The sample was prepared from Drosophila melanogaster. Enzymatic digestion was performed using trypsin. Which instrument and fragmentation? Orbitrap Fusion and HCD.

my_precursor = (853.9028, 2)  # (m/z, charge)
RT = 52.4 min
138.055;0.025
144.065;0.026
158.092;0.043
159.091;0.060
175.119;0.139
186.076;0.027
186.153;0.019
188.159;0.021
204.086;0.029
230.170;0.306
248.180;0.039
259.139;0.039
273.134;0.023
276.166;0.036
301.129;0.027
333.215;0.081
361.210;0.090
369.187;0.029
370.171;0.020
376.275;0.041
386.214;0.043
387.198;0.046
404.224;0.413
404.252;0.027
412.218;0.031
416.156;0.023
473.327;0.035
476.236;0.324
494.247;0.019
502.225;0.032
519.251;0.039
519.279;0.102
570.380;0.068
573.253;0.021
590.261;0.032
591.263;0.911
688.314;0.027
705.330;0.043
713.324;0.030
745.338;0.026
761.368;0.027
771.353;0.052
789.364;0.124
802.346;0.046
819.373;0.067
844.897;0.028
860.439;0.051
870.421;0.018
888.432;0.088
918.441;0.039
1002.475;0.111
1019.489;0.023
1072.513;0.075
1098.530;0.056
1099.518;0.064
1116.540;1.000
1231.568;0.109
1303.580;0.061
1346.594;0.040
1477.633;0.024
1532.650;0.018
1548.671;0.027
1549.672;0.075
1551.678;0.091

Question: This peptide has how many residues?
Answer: It contains 12 residues.

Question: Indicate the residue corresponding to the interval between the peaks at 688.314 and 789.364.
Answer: The gap is 101.050, which matches threonine (T), residue mass 101.048.

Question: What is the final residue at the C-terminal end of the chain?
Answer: Arginine (R).

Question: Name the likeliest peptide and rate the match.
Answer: (+229.16)-MDDPTVNWDQTR
Confidence: 0.99

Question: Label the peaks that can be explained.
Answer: 175.119 [y1], 276.166 [y2], 404.224 [y3], 519.251 [y4], 705.330 [y5], 819.373 [y6], 918.441 [y7], 1019.489 [y8], 1116.540 [y9], 1231.568 [y10], 1346.594 [y11], 361.210 [b1], 476.236 [b2], 591.263 [b3], 688.314 [b4], 789.364 [b5], 888.432 [b6], 1002.475 [b7], 1303.580 [b9], 158.092 [y1-NH3], 259.139 [y2-NH3], 386.214 [y3-H2O], 387.198 [y3-NH3], 502.225 [y4-NH3], 802.346 [y6-NH3], 1098.530 [y9-H2O], 1099.518 [y9-NH3], 573.253 [b3-H2O], 771.353 [b5-H2O], 870.421 [b6-H2O], 333.215 [a1], 761.368 [a5], 860.439 [a6], 844.897 [prec-H2O^2], 273.134 [int(NW-CO)], 301.129 [int(NW)], 412.218 [int(PTVN)], 416.156 [int(NWD)], 713.324 [int(PTVNWD)], 159.091 [imm W], 230.170 [cleaved tag]